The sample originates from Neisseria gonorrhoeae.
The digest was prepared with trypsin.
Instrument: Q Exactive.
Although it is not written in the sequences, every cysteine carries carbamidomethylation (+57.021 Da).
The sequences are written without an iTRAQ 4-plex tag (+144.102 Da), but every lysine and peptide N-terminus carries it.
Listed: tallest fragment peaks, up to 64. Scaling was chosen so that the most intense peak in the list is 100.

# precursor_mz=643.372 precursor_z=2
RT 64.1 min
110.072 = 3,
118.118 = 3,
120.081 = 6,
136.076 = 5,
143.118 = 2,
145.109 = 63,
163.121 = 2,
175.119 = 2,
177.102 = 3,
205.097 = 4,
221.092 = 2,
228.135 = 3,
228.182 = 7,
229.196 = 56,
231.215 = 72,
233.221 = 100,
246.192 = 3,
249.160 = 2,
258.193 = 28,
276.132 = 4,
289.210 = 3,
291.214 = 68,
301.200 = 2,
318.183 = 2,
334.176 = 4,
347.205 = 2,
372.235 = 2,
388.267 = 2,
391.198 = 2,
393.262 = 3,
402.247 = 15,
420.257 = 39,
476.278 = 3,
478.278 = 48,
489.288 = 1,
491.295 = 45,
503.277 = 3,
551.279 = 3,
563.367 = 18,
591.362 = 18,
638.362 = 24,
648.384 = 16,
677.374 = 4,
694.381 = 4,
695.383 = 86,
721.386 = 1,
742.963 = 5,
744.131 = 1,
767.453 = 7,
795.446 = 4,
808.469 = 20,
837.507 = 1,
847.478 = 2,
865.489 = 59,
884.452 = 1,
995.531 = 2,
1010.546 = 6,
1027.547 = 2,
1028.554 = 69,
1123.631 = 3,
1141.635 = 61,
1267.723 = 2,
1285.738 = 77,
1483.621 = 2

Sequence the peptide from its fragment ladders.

The 2+ precursor ion, m/z 643.372, has neutral mass 1284.729 Da.

y ions, from the C-terminus, starting at water plus a proton (19.018):
y1 291.214: +272.196 = K(+144.10)
y2 420.257: +129.043 = E
y3 491.295: +71.038 = A
y4 638.362: +147.067 = F
y5 695.383: +57.021 = G
y6 808.469: +113.086 = L/I
y7 865.489: +57.020 = G
y8 1028.554: +163.065 = Y
Intact peptide (MH+) less the final y ion: 257.18 = L/I with the terminal +144.10

b ions, from the N-terminus, starting at a proton (1.007):
b1 258.193: +257.186 = L/I with the terminal +144.10
b3 478.278: +220.085 = a gap (could be G + Y, in either order)
b4 591.362: +113.084 = L/I
b5 648.384: +57.022 = G
b6 795.446: +147.062 = F
b8 995.531: +200.085 = a gap (could be A + E, in either order)
From the final b ion to the full peptide (MH+, water subtracted): 272.20 = K(+144.10)

Matched to LYGIGFAEK, 1284.732 Da calc. These steps cannot tell L from I.

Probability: 0.99
Peak annotations: 120.081 imm. F | 136.076 imm. Y | 145.109 whole tag | 177.102 GF-28 internal | 205.097 GF internal | 221.092 YG internal | 228.135 GIG internal | 258.193 b1 | 276.132 GFA internal | 291.214 y1 | 318.183 IGF internal | 334.176 YGI internal | 391.198 YGIG internal | 393.262 a2 | 402.247 y2-18 | 420.257 y2 | 478.278 b3 | 491.295 y3 | 563.367 a4 | 591.362 b4 | 638.362 y4 | 648.384 b5 | 677.374 y5-18 | 695.383 y5 | 767.453 a6 | 795.446 b6 | 808.469 y6 | 847.478 y7-18 | 865.489 y7 | 995.531 b8 | 1010.546 y8-18 | 1028.554 y8 | 1285.738 prec